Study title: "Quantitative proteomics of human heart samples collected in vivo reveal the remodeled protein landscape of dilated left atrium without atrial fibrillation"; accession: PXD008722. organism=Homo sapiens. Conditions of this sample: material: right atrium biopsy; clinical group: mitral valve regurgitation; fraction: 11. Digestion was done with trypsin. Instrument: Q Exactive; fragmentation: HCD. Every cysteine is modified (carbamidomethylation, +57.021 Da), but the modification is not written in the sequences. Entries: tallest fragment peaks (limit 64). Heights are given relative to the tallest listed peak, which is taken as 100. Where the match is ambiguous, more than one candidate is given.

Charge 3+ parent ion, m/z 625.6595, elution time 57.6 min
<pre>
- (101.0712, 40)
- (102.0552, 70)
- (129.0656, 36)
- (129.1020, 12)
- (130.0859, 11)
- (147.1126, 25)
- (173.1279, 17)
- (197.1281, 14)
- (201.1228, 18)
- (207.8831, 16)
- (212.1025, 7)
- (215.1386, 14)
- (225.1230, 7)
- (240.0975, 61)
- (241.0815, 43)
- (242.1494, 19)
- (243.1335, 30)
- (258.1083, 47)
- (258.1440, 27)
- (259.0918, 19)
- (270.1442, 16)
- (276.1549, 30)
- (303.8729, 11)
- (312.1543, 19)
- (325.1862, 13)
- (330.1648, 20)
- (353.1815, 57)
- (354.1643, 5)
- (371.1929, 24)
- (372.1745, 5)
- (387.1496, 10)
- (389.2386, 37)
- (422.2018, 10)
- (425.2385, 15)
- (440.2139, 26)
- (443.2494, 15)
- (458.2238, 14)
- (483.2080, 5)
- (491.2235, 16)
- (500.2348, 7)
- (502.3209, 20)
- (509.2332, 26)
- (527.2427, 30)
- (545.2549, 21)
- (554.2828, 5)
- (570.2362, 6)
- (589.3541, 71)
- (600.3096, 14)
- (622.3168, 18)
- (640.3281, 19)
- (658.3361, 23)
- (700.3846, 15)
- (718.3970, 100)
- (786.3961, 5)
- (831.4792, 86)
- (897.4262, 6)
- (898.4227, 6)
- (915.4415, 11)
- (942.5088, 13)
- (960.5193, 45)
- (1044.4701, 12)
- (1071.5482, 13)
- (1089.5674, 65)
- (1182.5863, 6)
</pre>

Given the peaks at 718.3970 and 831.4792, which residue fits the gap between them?
The interval measures 113.0822 and matches leucine or isoleucine (L/I), residue mass 113.0841.

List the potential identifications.
EQLSSLQEELESLLEK
ID confidence: high, 99%

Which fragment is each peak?
101.07 imm Q, 102.06 a1, 129.10 y1-H2O, 130.09 y1-NH3, 147.11 y1, 173.13 LS-CO internal, 201.12 LS internal, 215.14 EL-CO internal, 225.12 EL-H2O internal, 240.10 b2-H2O, 241.08 b2-NH3, 242.15 QL internal, 243.13 EL internal, 258.11 b2, 258.14 y2-H2O, 259.09 EE internal, 276.15 y2, 312.15 LES-H2O internal, 330.16 LES internal, 353.18 b3-H2O, 354.16 b3-NH3, 371.19 b3, 372.17 EEL internal, 387.15 QEE internal, 389.24 y3, 440.21 b4-H2O, 443.25 LESL internal, 458.22 b4, 500.23 LQEE internal, 502.32 y4, 527.24 b5-H2O, 545.25 b5, 589.35 y5, 600.31 y10-H2O++, 640.33 b6-H2O, 658.34 b6, 700.38 y6-H2O, 718.40 y6, 786.40 b7, 831.48 y7, 897.43 b8-H2O, 898.42 b8-NH3, 915.44 b8, 942.51 y8-H2O, 960.52 y8, 1044.47 b9, 1071.55 y9-H2O, 1089.57 y9

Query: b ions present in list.
b2, b3, b4, b5, b6, b7, b8 and b9.